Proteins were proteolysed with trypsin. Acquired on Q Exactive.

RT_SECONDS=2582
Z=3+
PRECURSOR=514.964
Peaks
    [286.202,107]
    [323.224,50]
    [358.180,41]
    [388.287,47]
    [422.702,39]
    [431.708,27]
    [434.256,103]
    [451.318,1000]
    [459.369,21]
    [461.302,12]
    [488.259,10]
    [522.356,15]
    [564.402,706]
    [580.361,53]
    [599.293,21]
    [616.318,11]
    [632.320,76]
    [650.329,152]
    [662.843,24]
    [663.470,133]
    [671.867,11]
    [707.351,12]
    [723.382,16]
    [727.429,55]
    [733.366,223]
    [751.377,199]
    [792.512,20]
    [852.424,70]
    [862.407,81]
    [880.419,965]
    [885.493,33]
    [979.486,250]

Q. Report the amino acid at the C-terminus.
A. Lysine, symbol K.

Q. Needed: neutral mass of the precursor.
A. Evaluating 3 × (m/z − 1.00728) gives 1541.870 Da.

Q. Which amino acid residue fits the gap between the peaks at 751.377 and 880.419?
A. Here the gap is 129.042, a match for glutamate (E) with its residue mass of 129.043.

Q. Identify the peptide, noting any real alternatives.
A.
1. (tmtpro)-EESTEVLK(tmtpro) (confidence 0.90)

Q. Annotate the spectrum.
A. b1 434.256, y1 451.318, y2 564.402, b3-H2O 632.320, b3 650.329, y3 663.470, a4 723.382, b4-H2O 733.366, b4 751.377, y4 792.512, a5 852.424, b5-H2O 862.407, b5 880.419, b6 979.486

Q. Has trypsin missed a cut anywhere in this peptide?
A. No site was missed.